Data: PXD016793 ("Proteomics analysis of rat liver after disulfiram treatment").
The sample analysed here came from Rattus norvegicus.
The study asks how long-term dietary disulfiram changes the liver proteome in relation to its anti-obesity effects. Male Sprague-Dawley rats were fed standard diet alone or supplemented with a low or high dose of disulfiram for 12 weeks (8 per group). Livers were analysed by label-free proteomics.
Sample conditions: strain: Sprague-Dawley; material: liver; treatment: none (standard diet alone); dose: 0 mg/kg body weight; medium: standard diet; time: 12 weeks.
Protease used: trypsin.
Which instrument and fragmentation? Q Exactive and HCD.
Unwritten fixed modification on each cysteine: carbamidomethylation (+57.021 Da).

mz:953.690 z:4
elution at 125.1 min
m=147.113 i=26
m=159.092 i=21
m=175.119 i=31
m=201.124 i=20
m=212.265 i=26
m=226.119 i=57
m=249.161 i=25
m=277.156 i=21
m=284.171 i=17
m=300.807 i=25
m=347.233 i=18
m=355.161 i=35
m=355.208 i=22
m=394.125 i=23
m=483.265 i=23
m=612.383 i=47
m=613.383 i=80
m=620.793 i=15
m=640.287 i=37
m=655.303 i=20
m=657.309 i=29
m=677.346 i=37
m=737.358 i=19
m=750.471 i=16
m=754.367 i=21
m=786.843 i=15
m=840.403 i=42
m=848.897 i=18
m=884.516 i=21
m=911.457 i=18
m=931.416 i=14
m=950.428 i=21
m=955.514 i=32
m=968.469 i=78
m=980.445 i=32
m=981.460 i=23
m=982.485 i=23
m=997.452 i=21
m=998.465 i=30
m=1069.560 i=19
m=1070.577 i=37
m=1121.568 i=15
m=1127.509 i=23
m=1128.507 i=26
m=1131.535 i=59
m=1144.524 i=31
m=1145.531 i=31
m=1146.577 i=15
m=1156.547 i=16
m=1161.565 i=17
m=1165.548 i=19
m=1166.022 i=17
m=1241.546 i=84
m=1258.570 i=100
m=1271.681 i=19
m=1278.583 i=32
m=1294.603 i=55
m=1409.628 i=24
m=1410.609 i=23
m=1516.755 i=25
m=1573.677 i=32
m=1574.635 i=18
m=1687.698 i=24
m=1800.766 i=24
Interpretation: QGWERPGWFNPQETAQVLDYDYYGAYGHQAHK
Confidence: 99%
Modified residues: none
Chemical formula: C175H235N47O51
Theoretical neutral mass: 3810.7240 Da
Explained intensity: 58%
Source protein: Sarcosine dehydrogenase, mitochondrial (Sardh, Q64380)
Residues: 504-535
Organism: Rattus norvegicus
Explained peaks:
  1258.57 b10
  1241.55 b10-NH3
  968.47 y9
  1131.54 y10
  226.12 internal PQ
  1294.60 y11
  840.40 y7
  640.29 b5-NH3
  677.35 y6
  355.16 internal PQE
  980.45 b8-NH3
  1145.53 b9+i
  1144.52 b9
  657.31 b5
  147.11 y1
  1128.51 b9-NH3+i
  1687.70 y14
  1409.63 y12
  1800.77 y15
  483.27 y4
  1127.51 b9-NH3
  394.13 internal DYD
  355.21 y3
  997.45 b8
  950.43 y16^2
  754.37 b6
  159.09 immonium W
  655.30 internal PQETAQ
  911.46 y8
  284.17 y2
  786.84 y13^2
  620.79 b10-H2O^2